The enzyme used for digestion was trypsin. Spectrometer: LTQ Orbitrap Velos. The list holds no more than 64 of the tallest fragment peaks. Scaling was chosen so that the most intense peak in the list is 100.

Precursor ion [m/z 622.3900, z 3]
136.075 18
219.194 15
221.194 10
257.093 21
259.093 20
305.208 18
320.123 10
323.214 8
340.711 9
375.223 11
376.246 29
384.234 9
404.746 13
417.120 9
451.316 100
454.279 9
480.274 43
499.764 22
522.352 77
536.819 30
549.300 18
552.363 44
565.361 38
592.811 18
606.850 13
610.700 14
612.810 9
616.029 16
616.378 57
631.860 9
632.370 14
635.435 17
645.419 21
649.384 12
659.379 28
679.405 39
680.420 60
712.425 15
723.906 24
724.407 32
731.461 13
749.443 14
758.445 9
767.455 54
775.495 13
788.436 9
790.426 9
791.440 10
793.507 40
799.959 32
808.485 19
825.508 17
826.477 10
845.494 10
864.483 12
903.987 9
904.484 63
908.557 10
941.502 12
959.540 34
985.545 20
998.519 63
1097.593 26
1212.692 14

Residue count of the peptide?
Length: 12 residues.

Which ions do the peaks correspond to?
y1: 451.316
y2: 522.352
y3: 635.435
y5: 793.507
b4: 731.461
b5: 845.494
b6: 959.540
y5-H2O: 775.495
b9-H2O: 1212.692
prec-H2O+++: 616.378
cleaved tag: 305.208

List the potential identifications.
[iTRAQ8plex]-VDLVNNLGTIAK[iTRAQ8plex], 90%

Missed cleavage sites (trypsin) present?
Zero missed sites.